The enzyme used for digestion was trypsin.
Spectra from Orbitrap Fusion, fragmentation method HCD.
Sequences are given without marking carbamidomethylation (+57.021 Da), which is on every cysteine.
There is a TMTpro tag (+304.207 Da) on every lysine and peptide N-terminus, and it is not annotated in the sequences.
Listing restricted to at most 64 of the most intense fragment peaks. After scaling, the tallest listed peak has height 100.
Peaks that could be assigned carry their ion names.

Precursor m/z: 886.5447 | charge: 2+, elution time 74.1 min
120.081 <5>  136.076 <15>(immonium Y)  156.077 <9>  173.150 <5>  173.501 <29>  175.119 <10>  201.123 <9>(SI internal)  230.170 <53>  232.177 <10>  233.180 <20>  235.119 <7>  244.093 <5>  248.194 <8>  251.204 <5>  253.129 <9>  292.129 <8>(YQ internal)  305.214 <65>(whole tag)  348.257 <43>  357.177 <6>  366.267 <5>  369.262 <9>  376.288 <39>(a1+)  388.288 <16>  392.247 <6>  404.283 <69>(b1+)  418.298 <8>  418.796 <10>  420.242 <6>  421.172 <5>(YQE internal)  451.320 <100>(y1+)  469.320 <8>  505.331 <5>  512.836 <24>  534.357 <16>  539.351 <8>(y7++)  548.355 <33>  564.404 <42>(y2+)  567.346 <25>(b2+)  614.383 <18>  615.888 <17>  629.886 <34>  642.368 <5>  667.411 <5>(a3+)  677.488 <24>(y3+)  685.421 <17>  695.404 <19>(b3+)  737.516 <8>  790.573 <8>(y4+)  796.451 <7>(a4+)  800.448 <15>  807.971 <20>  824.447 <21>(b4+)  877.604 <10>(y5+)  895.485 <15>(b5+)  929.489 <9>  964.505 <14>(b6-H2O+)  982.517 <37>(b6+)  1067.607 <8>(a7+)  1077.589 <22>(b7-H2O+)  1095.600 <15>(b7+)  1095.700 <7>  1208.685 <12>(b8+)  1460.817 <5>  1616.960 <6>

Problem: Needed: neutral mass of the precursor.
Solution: 1771.075 Da, where the mass equals 2 times (m/z − 1.00728).

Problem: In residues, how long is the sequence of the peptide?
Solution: Its length is 10 residues.

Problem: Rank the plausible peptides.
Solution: VYQEASIILK (99%)

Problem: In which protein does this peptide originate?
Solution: Phospholipid-transporting ATPase (Atp8a2, A0A8I5ZQP3), residues 645 to 654 (shared; other genes: 1).

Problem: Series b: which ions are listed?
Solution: b1, b2, b3, b4, b5, b6, b7 and b8.

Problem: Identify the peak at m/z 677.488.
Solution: The ion at m/z 677.488 is y3+, corresponding to the last 3 residues (ILK), charge 1+.

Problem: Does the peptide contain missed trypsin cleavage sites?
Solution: None were missed.